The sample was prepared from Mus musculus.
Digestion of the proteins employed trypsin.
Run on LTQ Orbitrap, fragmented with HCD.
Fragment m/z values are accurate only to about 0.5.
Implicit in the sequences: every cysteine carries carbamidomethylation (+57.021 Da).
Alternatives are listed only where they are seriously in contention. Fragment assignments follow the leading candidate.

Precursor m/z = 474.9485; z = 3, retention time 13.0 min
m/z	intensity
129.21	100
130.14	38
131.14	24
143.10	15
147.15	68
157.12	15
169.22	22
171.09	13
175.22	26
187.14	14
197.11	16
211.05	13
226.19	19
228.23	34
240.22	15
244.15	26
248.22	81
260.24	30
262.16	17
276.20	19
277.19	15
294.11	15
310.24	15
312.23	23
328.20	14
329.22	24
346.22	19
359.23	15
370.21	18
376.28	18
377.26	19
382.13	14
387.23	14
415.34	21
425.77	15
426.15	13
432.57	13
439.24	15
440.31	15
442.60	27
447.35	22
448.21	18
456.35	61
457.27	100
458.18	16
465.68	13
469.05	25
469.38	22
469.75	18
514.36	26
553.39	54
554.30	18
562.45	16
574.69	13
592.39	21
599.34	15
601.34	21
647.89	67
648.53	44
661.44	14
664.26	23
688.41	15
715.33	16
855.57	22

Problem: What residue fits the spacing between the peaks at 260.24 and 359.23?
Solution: The observed gap, 98.99, agrees with the residue mass of valine (V), 99.07.

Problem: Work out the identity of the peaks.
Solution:
147.15: y1 +K
260.24: y2 +I
359.23: y3 +V
456.35: y4 +P
553.39: y5 +P
855.57: y8 +TSN
599.34: y11(2+) +VDK
647.89: y12(2+) +P
226.19: b2 +KP
129.21: y1-H2O
469.05: p-H2O(3+)
554.30: y5 iso1

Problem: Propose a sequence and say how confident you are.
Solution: {"KPVDKTSNPPVIK": "99%"}

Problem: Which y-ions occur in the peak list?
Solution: y1, y2, y3, y4, y5, y8, y11 and y12.